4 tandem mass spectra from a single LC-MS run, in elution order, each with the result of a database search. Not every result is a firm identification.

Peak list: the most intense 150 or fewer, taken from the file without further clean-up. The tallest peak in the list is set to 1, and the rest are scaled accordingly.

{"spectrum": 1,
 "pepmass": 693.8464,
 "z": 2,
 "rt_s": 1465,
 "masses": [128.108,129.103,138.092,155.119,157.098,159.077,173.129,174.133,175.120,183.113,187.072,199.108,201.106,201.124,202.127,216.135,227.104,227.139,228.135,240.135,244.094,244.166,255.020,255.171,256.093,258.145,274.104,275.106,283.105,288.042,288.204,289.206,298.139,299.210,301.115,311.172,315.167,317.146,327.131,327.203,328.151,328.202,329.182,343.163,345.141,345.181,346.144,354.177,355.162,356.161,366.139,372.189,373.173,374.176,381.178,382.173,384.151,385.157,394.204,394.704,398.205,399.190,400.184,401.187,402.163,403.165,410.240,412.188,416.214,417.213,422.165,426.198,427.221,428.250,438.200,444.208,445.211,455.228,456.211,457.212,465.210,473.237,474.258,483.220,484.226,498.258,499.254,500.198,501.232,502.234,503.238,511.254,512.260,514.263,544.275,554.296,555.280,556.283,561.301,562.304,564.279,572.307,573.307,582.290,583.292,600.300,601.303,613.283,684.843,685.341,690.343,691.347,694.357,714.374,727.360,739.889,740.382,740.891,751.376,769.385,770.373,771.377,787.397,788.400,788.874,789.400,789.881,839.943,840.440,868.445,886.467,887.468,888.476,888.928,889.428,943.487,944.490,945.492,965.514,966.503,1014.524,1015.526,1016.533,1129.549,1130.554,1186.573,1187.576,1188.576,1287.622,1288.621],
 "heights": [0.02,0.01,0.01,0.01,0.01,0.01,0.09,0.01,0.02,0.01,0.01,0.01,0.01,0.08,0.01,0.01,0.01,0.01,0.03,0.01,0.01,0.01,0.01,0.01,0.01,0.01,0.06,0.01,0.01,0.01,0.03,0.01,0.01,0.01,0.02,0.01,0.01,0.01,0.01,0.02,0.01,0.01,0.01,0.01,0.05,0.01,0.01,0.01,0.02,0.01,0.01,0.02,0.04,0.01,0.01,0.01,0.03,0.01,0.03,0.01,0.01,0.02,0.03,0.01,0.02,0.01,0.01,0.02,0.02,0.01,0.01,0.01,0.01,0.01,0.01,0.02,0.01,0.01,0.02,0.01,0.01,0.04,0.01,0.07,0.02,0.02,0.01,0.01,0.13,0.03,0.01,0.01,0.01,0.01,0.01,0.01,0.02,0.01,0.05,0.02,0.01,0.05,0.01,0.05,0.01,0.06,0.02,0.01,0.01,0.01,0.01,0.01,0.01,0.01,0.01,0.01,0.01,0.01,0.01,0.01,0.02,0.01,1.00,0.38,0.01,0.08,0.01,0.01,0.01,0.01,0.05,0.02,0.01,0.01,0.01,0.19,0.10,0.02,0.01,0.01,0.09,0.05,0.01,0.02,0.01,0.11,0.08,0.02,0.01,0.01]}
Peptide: VTGDAGVPESGEIR (confidence 0.99)
Order taken from the database: S10-E12
Marked peaks: [(175.120, "y1"), (288.204, "y2"), (561.301, "y5"), (690.343, "y6"), (787.397, "y7"), (394.204, "y7 2+"), (886.467, "y8"), (943.487, "y9"), (1014.524, "y10"), (1129.549, "y11"), (1186.573, "y12"), (1287.622, "y13"), (201.124, "b2"), (258.145, "b3"), (373.173, "b4"), (444.208, "b5"), (501.232, "b6"), (600.300, "b7"), (544.275, "y5-NH3"), (769.385, "y7-H2O"), (770.373, "y7-NH3"), (499.254, "y10-NH3 2+"), (183.113, "b2-H2O"), (240.135, "b3-H2O"), (355.162, "b4-H2O"), (426.198, "b5-H2O"), (483.220, "b6-H2O"), (582.290, "b7-H2O"), (173.129, "a2"), (416.214, "a5"), (473.237, "a6"), (572.307, "a7"), (684.843, "precursor-H2O 2+"), (129.103, "int. GV-CO"), (157.098, "int. GV"), (159.077, "int. TG"), (187.072, "int. DA"), (199.108, "int. PE-CO"), (227.104, "int. PE"), (228.135, "int. AGV"), (244.094, "int. GDA"), (256.093, "int. TGD-H2O"), (274.104, "int. TGD"), (301.115, "int. GDAG"), (343.163, "int. DAGV"), (345.141, "int. TGDA"), (500.198, "int. PESGE"), (613.283, "int. PESGEI"), (174.133, "a2 13C"), (202.127, "b2 13C"), (275.106, "int. TGD 13C"), (289.206, "y2 13C"), (346.144, "int. TGDA 13C"), (374.176, "b4 13C"), (394.704, "y7 2+ 13C"), (417.213, "a5 13C"), (445.211, "b5 13C"), (484.226, "b6-H2O 13C"), (502.234, "b6 13C"), (503.238, "b6 13C2"), (562.304, "y5 13C"), (573.307, "a7 13C"), (583.292, "b7-H2O 13C"), (601.303, "b7 13C"), (685.341, "precursor-H2O 2+ 13C"), (691.347, "y6 13C"), (771.377, "y7-NH3 13C"), (788.400, "y7 13C"), (789.400, "y7 13C2"), (887.468, "y8 13C"), (888.476, "y8 13C2"), (944.490, "y9 13C"), (945.492, "y9 13C2"), (1015.526, "y10 13C"), (1016.533, "y10 13C2"), (1130.554, "y11 13C"), (1187.576, "y12 13C"), (1188.576, "y12 13C2"), (1288.621, "y13 13C")]

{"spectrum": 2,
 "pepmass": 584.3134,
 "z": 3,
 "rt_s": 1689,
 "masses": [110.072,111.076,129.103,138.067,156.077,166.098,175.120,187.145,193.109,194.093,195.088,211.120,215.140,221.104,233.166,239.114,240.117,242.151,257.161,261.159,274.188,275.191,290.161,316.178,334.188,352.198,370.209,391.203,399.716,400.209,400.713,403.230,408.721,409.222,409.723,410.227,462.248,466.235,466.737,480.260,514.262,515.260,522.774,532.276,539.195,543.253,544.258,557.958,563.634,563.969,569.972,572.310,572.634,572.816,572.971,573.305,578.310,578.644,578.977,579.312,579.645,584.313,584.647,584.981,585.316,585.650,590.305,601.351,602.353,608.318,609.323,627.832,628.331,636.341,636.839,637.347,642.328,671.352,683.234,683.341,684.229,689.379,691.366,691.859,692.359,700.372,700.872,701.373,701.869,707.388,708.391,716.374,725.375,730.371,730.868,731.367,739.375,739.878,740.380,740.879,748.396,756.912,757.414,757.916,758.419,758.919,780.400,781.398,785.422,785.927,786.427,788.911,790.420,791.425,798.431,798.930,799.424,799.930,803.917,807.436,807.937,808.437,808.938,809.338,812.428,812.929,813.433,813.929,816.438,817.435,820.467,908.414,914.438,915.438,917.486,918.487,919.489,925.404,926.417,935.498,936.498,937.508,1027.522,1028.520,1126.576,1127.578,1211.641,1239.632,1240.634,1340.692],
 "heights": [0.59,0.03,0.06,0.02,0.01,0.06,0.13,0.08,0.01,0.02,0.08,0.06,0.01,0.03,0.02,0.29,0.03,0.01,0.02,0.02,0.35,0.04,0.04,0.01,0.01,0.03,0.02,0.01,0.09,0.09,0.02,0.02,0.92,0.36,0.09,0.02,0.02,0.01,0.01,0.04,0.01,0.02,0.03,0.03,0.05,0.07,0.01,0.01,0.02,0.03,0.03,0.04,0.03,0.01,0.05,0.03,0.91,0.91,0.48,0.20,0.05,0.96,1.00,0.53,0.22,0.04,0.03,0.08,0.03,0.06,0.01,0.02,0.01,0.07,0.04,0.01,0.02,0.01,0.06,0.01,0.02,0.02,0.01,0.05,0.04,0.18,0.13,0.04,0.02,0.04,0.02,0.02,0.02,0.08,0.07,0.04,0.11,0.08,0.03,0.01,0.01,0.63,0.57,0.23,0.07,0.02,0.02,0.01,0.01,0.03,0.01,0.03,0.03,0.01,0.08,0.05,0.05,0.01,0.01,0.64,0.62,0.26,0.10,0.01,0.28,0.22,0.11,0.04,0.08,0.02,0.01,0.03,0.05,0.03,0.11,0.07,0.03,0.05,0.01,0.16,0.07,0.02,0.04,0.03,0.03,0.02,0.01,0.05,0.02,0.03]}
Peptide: HTLQQVLDQREEVR (confidence 0.99)
Order taken from the database: Q9-R10
Marked peaks: [(175.120, "y1"), (274.188, "y2"), (403.230, "y3"), (532.276, "y4"), (816.438, "y6"), (408.721, "y6 2+"), (466.235, "y7 2+"), (522.774, "y8 2+"), (572.310, "y9 2+"), (636.341, "y10 2+"), (700.372, "y11 2+"), (756.912, "y12 2+"), (807.436, "y13 2+"), (239.114, "b2"), (352.198, "b3"), (480.260, "b4"), (608.318, "b5"), (707.388, "b6"), (820.467, "b7"), (935.498, "b8"), (739.375, "b12 2+"), (788.911, "b13 2+"), (257.161, "y2-NH3"), (514.262, "y4-H2O"), (671.352, "y5-NH3"), (798.431, "y6-H2O"), (399.716, "y6-H2O 2+"), (400.209, "y6-NH3 2+"), (914.438, "y7-NH3"), (1027.522, "y8-NH3"), (627.832, "y10-NH3 2+"), (691.366, "y11-H2O 2+"), (691.859, "y11-NH3 2+"), (748.396, "y12-NH3 2+"), (221.104, "b2-H2O"), (334.188, "b3-H2O"), (462.248, "b4-H2O"), (590.305, "b5-H2O"), (689.379, "b6-H2O"), (917.486, "b8-H2O"), (730.371, "b12-H2O 2+"), (780.400, "b13-NH3 2+"), (211.120, "a2"), (578.310, "precursor-H2O 3+"), (584.313, "precursor 3+"), (187.145, "int. TL-CO"), (215.140, "int. TL"), (242.151, "int. LQ"), (370.209, "int. LQQ"), (543.253, "int. QREE"), (110.072, "immonium H"), (111.076, "immonium H 13C"), (240.117, "b2 13C"), (275.191, "y2 13C"), (400.713, "y6-NH3 2+ 13C"), (409.222, "y6 2+ 13C"), (409.723, "y6 2+ 13C2"), (410.227, "y6 2+ 13C3"), (466.737, "y7 2+ 13C"), (544.258, "int. QREE 13C"), (572.816, "y9 2+ 13C"), (578.644, "precursor-H2O 3+ 13C"), (578.977, "precursor-H2O 3+ 13C2"), (579.312, "precursor-H2O 3+ 13C3"), (584.647, "precursor 3+ 13C"), (584.981, "precursor 3+ 13C2"), (585.316, "precursor 3+ 13C3"), (609.323, "b5 13C"), (628.331, "y10-NH3 2+ 13C"), (636.839, "y10 2+ 13C"), (692.359, "y11-NH3 2+ 13C"), (700.872, "y11 2+ 13C"), (701.373, "y11 2+ 13C2"), (701.869, "y11 2+ 13C3"), (708.391, "b6 13C"), (730.868, "b12-H2O 2+ 13C"), (731.367, "b12-H2O 2+ 13C2"), (739.878, "b12 2+ 13C"), (740.380, "b12 2+ 13C2"), (740.879, "b12 2+ 13C3"), (757.414, "y12 2+ 13C"), (757.916, "y12 2+ 13C2"), (758.419, "y12 2+ 13C3"), (807.937, "y13 2+ 13C"), (808.437, "y13 2+ 13C2"), (808.938, "y13 2+ 13C3"), (817.435, "y6 13C"), (915.438, "y7-NH3 13C"), (918.487, "b8-H2O 13C"), (919.489, "b8-H2O 13C2"), (936.498, "b8 13C"), (937.508, "b8 13C2"), (1028.520, "y8-NH3 13C")]

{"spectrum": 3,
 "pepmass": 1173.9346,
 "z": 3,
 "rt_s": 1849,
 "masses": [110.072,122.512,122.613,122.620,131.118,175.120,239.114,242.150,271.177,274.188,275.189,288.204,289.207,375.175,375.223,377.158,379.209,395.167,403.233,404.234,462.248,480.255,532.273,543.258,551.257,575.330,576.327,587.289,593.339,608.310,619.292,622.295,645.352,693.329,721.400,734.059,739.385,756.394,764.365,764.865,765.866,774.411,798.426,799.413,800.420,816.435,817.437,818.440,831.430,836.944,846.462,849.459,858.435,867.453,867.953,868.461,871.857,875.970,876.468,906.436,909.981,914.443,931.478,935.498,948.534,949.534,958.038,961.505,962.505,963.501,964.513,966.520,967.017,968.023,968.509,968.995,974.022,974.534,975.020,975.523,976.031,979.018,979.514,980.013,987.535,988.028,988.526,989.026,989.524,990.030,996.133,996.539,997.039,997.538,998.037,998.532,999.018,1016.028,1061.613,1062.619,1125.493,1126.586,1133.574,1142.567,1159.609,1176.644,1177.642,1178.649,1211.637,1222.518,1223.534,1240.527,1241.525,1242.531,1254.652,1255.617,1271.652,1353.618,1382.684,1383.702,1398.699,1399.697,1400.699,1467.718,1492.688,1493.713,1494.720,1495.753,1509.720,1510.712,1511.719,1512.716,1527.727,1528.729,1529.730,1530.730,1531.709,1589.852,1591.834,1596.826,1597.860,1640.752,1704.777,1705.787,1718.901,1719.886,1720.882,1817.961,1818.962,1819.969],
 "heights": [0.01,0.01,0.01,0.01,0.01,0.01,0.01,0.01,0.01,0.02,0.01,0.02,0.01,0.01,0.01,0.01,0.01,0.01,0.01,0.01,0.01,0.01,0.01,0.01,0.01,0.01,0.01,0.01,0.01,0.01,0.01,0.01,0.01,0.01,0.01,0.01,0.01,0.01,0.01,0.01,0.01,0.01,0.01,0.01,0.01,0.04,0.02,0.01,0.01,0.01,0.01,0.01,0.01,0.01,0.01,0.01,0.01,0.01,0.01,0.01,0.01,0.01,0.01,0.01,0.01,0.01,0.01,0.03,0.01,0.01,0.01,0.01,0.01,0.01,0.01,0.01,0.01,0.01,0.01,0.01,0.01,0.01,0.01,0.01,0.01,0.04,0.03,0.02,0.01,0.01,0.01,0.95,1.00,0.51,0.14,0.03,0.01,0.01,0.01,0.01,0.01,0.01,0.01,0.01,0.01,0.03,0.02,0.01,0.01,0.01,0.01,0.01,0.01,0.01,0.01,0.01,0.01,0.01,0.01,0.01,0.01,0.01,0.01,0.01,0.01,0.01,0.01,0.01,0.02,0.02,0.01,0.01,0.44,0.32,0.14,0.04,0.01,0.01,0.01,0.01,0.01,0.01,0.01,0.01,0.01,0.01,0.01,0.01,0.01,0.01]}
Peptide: AQELRQSC(cam)ATVQRLQHTLQQVLDQREEVR (confidence 0.60)
Marked peaks: [(175.120, "y1"), (274.188, "y2"), (403.233, "y3"), (532.273, "y4"), (816.435, "y6"), (931.478, "y7"), (1271.652, "y10"), (875.970, "y14 2+"), (996.539, "y16 2+"), (798.426, "y6-H2O"), (799.413, "y6-NH3"), (914.443, "y7-NH3"), (1126.586, "y9-NH3"), (1254.652, "y10-NH3"), (1382.684, "y11-NH3"), (1596.826, "y13-NH3"), (867.453, "y14-NH3 2+"), (987.535, "y16-H2O 2+"), (988.028, "y16-NH3 2+"), (239.114, "int. HT"), (242.150, "int. LQ"), (379.209, "int. LQH"), (480.255, "int. LQHT"), (110.072, "immonium H"), (275.189, "y2 13C"), (404.234, "y3 13C"), (800.420, "y6-NH3 13C"), (817.437, "y6 13C"), (818.440, "y6 13C2"), (867.953, "y14-NH3 2+ 13C"), (868.461, "y14-NH3 2+ 13C2"), (876.468, "y14 2+ 13C"), (988.526, "y16-NH3 2+ 13C"), (989.026, "y16-NH3 2+ 13C2"), (989.524, "y16-NH3 2+ 13C3"), (997.039, "y16 2+ 13C"), (997.538, "y16 2+ 13C2"), (998.037, "y16 2+ 13C3")]

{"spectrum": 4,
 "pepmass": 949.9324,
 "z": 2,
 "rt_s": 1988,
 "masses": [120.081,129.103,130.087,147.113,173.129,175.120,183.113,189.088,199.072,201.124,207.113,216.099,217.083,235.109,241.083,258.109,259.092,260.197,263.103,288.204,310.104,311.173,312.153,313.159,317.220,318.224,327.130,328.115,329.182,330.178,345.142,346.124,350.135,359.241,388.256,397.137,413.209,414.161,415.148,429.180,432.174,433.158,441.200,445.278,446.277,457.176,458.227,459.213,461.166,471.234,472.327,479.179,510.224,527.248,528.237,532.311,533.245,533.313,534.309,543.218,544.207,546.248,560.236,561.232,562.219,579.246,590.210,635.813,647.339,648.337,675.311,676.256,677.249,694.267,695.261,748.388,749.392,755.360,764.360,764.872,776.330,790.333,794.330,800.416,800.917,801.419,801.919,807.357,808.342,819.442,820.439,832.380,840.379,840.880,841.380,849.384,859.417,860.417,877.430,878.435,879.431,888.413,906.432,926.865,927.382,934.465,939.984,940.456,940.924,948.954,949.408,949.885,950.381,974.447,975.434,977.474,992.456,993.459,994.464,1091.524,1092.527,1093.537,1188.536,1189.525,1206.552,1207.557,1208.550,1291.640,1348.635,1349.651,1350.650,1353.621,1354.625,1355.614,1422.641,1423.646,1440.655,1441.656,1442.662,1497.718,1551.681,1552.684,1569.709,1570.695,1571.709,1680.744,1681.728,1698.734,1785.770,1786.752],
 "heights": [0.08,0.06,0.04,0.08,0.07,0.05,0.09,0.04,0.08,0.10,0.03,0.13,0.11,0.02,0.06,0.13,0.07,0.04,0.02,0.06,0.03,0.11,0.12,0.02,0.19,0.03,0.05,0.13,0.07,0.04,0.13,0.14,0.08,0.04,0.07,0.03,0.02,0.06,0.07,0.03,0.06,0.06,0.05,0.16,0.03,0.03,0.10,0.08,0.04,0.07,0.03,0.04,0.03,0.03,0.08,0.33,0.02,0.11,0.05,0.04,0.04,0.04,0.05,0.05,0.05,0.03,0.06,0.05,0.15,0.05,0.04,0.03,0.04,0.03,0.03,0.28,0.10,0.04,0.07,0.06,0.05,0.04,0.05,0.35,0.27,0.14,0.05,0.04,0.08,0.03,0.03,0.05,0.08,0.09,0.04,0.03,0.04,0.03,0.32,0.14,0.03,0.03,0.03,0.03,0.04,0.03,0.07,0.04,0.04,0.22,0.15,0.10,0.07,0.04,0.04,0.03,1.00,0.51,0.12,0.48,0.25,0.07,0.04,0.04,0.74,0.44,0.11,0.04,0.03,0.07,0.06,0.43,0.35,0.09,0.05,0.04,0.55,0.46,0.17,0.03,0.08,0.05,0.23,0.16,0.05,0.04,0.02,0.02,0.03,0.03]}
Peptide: ISQESFDVDETDSGAGLK selected as M+1 (confidence 0.90)
Order taken from the database: I1-S2
Marked peaks: [(147.113, "y1"), (260.197, "y2"), (317.220, "y3"), (388.256, "y4"), (445.278, "y5"), (532.311, "y6"), (647.339, "y7"), (748.388, "y8"), (877.430, "y9"), (992.456, "y10"), (1091.524, "y11"), (1206.552, "y12"), (1353.621, "y13"), (1440.655, "y14"), (1569.709, "y15"), (849.384, "y16 2+"), (201.124, "b2"), (329.182, "b3"), (458.227, "b4"), (807.357, "b7"), (906.432, "b8"), (129.103, "y1-H2O"), (130.087, "y1-NH3"), (859.417, "y9-H2O"), (974.447, "y10-H2O"), (975.434, "y10-NH3"), (1188.536, "y12-H2O"), (1189.525, "y12-NH3"), (1422.641, "y14-H2O"), (1551.681, "y15-H2O"), (1680.744, "y16-NH3"), (840.379, "y16-H2O 2+"), (183.113, "b2-H2O"), (311.173, "b3-H2O"), (312.153, "b3-NH3"), (441.200, "b4-NH3"), (527.248, "b5-H2O"), (528.237, "b5-NH3"), (790.333, "b7-NH3"), (888.413, "b8-H2O"), (173.129, "a2"), (878.435, "a8"), (940.924, "precursor-NH3 2+"), (189.088, "int. ES-CO"), (199.072, "int. ES-H2O"), (207.113, "int. SF-CO"), (216.099, "int. SQ"), (217.083, "int. ES"), (235.109, "int. SF"), (258.109, "int. QE"), (263.103, "int. FD"), (327.130, "int. SQE-H2O"), (328.115, "int. DET-H2O"), (345.142, "int. SQE"), (346.124, "int. DET"), (350.135, "int. SFD"), (432.174, "int. SQES"), (433.158, "int. ETDS"), (479.179, "int. ESFD"), (120.081, "immonium F"), (313.159, "b3-NH3 13C"), (318.224, "y3 13C"), (446.277, "y5 13C"), (533.313, "y6 13C"), (648.337, "y7 13C"), (749.392, "y8 13C"), (840.880, "y16-H2O 2+ 13C"), (841.380, "y16-H2O 2+ 13C2"), (860.417, "y9-H2O 13C"), (879.431, "a8 13C"), (993.459, "y10 13C"), (994.464, "y10 13C2"), (1092.527, "y11 13C"), (1093.537, "y11 13C2"), (1207.557, "y12 13C"), (1208.550, "y12 13C2"), (1354.625, "y13 13C"), (1423.646, "y14-H2O 13C"), (1441.656, "y14 13C"), (1442.662, "y14 13C2"), (1552.684, "y15-H2O 13C")]

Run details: Biological source: Homo sapiens. Fragmentation by HCD.